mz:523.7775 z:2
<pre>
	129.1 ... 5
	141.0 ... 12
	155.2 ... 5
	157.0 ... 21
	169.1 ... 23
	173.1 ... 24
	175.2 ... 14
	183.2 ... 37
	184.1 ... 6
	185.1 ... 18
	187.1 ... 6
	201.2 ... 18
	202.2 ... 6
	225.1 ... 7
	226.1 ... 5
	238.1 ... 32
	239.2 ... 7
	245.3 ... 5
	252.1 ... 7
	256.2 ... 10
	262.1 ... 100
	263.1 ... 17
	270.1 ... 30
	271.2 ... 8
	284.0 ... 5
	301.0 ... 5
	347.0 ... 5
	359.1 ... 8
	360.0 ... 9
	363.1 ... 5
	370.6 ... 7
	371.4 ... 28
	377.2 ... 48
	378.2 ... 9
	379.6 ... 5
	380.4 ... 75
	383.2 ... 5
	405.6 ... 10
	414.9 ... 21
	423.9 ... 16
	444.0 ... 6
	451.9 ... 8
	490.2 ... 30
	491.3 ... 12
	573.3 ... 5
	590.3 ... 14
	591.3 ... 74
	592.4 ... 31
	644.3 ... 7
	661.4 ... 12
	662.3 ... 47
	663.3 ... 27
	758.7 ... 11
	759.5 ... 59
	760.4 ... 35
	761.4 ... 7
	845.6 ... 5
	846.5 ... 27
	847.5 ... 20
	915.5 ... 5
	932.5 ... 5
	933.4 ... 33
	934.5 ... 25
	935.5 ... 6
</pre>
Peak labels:
175.2,y1
644.3,y5
759.5,y6
380.4,y6^2+
846.5,y7
423.9,y7^2+
933.4,y8
201.2,b2
157.0,y1-H2O
915.5,y8-H2O
183.2,b2-H2O
270.1,b3-H2O
173.1,a2
760.4,y6 isotope
Call: LSSDEAVK(ac)R
Estimated probability: 99%

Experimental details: organism=Mus musculus. Experimental condition: strain: iRin37-WT (rat insulinoma cell line); material: cells, immunoprecipitated Cx37 gel band; genotype: doxycycline-inducible wild type Cx37; time: 24 h doxycycline induction; extract: Cx37 immunoprecipitation, in-gel trypsin digest. Instrument of acquisition: Orbitrap Fusion Lumos. Fragment masses are of low resolution, good to about 0.5 m/z.